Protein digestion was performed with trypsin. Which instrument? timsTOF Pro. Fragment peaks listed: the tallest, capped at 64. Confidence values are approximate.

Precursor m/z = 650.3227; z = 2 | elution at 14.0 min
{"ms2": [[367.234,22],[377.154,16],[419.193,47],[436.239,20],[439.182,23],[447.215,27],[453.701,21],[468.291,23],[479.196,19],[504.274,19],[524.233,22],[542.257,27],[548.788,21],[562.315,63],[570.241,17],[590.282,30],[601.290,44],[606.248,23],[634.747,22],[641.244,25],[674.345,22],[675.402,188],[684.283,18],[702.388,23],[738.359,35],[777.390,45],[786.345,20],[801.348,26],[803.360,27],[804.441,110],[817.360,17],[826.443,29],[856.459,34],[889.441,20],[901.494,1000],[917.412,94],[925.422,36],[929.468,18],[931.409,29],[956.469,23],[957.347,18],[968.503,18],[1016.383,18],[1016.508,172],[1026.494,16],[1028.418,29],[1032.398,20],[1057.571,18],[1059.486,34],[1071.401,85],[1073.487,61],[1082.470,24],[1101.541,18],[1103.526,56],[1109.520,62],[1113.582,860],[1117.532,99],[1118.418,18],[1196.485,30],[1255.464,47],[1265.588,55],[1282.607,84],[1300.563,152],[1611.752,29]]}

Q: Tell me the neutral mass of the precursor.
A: Mass (neutral) 1298.631 Da, computed as (m/z − 1.00728) × 2.

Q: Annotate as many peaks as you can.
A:
- internal-EPDP, 439.182
- y5, 562.315
- y6, 675.402
- y7, 804.441
- y8, 901.494
- y9, 1016.508
- y10, 1113.582

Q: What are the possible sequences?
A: GEPDPELNTSLK (very strong, 99%)

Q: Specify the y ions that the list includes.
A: y5, y6, y7, y8, y9 and y10.

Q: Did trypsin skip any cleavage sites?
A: No site was missed.

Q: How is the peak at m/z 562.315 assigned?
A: Ion: y5. m/z: 562.315. Corresponds to the last 5 residues (NTSLK), charge 1+.

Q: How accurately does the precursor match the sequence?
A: The m/z calculates to 650.3250, so the error is -3.5 ppm.